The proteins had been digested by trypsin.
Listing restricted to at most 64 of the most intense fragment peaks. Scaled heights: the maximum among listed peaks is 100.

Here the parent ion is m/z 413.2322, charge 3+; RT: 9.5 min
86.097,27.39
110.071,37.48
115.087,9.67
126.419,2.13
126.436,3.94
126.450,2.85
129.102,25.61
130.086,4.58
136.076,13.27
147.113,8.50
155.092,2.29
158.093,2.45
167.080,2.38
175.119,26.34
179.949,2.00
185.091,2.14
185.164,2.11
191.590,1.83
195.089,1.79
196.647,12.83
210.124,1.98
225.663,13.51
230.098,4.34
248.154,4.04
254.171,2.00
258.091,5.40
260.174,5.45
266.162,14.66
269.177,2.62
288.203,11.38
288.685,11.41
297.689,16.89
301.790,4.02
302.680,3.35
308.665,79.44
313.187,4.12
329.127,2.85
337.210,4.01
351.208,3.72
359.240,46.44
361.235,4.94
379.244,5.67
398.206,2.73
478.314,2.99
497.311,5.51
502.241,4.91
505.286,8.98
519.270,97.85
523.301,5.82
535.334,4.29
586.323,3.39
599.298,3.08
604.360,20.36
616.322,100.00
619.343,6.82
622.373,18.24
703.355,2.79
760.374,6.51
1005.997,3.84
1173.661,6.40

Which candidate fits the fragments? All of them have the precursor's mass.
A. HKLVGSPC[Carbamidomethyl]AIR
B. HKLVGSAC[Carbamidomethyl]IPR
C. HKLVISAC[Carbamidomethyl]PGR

Option A: HKLVGSPC[Carbamidomethyl]AIR. The number of matched b and y ions is 12 for A, 10 for B and 5 for C.

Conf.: confident, 99%
Peak annotations: imm. L/I = 86.097; imm. H = 110.071; y1-NH3 = 158.093; internal SP-H2O = 167.080; y1 = 175.119; internal SP = 185.091; internal PC[Carbamidomethyl]-CO = 230.098; b2-H2O = 248.154; internal PC[Carbamidomethyl] = 258.091; b2 = 266.162; y2 = 288.203; b6-H2O(2+) = 302.680; y5(2+) = 308.665; internal PC[Carbamidomethyl]A = 329.127; b7-H2O(2+) = 351.208; y3 = 359.240; b3-H2O = 361.235; b3 = 379.244; b4 = 478.314; y4-NH3 = 502.241; y4 = 519.270; b5 = 535.334; y5-NH3 = 599.298; b6-H2O = 604.360; y5 = 616.322; precursor(2+) = 619.343; y6 = 703.355; y7 = 760.374